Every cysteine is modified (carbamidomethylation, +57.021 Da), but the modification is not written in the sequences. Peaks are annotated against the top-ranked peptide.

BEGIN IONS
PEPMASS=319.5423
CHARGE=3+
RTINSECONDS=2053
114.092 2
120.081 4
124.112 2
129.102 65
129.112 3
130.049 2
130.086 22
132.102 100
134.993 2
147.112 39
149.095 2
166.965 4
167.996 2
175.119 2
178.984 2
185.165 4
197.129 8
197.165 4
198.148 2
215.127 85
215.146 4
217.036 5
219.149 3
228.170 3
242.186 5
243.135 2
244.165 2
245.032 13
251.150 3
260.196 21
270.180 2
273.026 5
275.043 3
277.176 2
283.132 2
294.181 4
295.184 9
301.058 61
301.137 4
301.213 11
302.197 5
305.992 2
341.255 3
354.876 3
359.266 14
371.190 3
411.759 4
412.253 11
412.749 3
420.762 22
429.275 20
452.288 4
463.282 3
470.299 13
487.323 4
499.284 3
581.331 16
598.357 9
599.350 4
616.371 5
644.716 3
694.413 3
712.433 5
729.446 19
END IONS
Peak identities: 129.102 [y1-H2O] | 147.112 [y1] | 420.762 [y7-NH3(2+)] | 130.086 [y1-NH3] | 260.196 [y2] | 429.275 [y7(2+)] | 729.446 [y6] | 581.331 [b5-NH3] | 359.266 [y3] | 470.299 [b4] | 598.357 [b5] | 616.371 [y5] | 242.186 [y2-H2O] | 452.288 [b4-H2O] | 487.323 [y4] | 341.255 [b3] | 228.170 [b2] | 499.284 [int. KLEQ] | 371.190 [int. LEQ] | 244.165 [y4(2+)]
Best hit: VKLEQVLK, confident
Formula: C44H81N11O12; Share of listed intensity explained: 42%; From protein: Tetratricopeptide repeat protein 7A (TTC7A, Q9ULT0); Position in protein: 607-614; Taxon: Homo sapiens

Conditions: The sample derives from Homo sapiens. Protein cleavage by trypsin. Fragmentation was carried out by HCD.